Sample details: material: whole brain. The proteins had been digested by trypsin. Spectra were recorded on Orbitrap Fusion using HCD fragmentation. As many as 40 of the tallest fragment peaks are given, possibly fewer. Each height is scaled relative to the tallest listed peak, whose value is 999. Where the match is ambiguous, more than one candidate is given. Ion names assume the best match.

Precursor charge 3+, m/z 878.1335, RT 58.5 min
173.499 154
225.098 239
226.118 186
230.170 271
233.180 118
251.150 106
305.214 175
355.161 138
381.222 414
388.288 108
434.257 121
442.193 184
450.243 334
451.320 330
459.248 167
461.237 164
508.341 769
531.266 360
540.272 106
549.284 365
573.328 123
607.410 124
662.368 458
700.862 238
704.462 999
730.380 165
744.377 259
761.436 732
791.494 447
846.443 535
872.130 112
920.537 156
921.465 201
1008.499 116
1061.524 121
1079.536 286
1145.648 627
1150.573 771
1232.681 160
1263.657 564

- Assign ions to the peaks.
  y1+ (451.320), y2+ (508.341), y3+ (607.410), y4+ (704.462), y5+ (791.494), y6+ (920.537), y8+ (1145.648), y8++ (573.328), y9+ (1232.681), b1+ (434.257), b2+ (549.284), b3+ (662.368), b4+ (761.436), b5+ (921.465), b6+ (1008.499), b7+ (1079.536), b8+ (1150.573), b9+ (1263.657), b10++ (700.862), b11++ (744.377), b7-H2O+ (1061.524), prec-H2O+++ (872.130), internal HS (225.098), internal PQ (226.118), internal LH (251.150), internal PQE (355.161), internal SPQE (442.193), tag ion (305.214)

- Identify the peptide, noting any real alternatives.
  [TMTpro]-EDLVC[Carbamidomethyl]SAALHSPQESPVGK[TMTpro], secure, 99%